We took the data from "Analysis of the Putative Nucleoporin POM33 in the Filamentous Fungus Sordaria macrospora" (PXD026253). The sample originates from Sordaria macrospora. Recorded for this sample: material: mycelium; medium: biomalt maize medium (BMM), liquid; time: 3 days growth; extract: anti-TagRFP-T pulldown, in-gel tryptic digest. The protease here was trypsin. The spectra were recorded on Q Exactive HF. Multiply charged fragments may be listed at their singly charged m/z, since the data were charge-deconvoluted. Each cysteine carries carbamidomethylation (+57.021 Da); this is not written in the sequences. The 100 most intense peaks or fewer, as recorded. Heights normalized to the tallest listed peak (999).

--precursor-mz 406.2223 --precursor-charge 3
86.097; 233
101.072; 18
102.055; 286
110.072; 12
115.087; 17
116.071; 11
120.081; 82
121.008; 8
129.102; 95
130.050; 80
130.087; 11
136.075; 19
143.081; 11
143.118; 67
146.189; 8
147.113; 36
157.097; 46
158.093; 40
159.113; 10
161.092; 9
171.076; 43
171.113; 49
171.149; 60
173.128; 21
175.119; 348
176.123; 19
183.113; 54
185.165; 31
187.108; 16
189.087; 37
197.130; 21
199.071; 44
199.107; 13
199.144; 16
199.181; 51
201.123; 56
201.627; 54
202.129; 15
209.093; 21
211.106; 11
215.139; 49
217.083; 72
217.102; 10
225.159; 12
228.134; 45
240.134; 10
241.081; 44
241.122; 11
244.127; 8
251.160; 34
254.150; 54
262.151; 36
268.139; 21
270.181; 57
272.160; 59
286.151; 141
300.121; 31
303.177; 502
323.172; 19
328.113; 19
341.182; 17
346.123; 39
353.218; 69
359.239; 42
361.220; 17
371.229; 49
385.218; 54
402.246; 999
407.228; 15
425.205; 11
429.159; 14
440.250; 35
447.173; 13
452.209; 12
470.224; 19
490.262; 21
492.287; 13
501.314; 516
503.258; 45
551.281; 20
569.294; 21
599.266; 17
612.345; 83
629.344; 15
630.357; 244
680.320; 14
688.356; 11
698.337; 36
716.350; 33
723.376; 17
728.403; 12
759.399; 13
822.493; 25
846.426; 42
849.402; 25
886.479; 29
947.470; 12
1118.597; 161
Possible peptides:
1. VGLTSEEVVQR	firm
Modified residues: none | Molecular formula: C51H89N15O19 | Calculated monoisotopic mass: 1215.6459 Da | Error: -0.7 ppm | Matched intensity: 77% | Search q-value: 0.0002 | Neutral mass: 1215.645 Da | Order taken from the database: V1-G2
Fragment assignments:
  86.097 imm. L/I
  101.072 imm. Q
  102.055 imm. E
  129.102 a2
  143.118 internal GL-CO
  157.097 b2
  158.093 y1-NH3
  161.092 internal TS-CO
  171.076 internal TS-H2O
  171.113 internal GL
  171.149 internal VV-CO
  175.119 y1
  176.123 y1 13C
  189.087 internal TS
  197.130 internal LT-H2O
  199.071 internal SE-H2O
  199.144 internal VV
  215.139 internal LT
  217.083 internal SE
  228.134 internal VQ
  251.160 y4(2+)
  254.150 internal GLT-H2O
  270.181 b3
  272.160 internal GLT
  286.151 y2-NH3
  303.177 y2
  328.113 internal SEE-H2O
  346.123 internal SEE
  353.218 b4-H2O
  371.229 b4
  385.218 y3-NH3
  402.246 y3
  440.250 b5-H2O
  447.173 internal TSEE
  501.314 y4
  569.294 b6-H2O
  612.345 y5-H2O
  630.357 y5
  698.337 b7-H2O
  716.350 b7
  759.399 y6
  846.426 y7
  947.470 y8